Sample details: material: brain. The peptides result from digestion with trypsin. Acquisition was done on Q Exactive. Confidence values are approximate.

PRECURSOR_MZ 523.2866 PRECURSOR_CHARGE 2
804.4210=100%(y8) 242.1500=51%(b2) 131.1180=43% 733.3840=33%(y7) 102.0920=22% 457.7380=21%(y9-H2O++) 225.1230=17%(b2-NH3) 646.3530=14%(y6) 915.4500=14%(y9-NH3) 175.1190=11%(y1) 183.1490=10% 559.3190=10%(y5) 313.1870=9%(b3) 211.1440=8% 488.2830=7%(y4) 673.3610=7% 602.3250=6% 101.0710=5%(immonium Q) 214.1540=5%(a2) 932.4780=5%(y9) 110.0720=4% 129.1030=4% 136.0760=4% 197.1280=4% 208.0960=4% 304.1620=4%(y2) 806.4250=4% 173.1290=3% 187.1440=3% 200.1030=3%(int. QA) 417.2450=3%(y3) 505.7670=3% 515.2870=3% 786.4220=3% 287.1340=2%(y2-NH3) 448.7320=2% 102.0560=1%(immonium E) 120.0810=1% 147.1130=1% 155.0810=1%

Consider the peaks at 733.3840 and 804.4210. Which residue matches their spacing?
Gap 71.0370: alanine (A), residue mass 71.0371.

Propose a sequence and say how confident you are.
LQASSAALER
Posterior probability: 99%

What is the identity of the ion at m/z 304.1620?
At m/z 304.1620: y2, corresponding to the last 2 residues (ER), charge 1+.

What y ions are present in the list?
y1, y2, y3, y4, y5, y6, y7, y8 and y9.

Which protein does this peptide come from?
ATP-sensitive inward rectifier potassium channel 12 (Kcnj12, P52187), residues 410 to 419.

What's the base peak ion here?
The ion y8 accounts for m/z 804.4210: the last 8 residues (ASSAALER), charge 1+.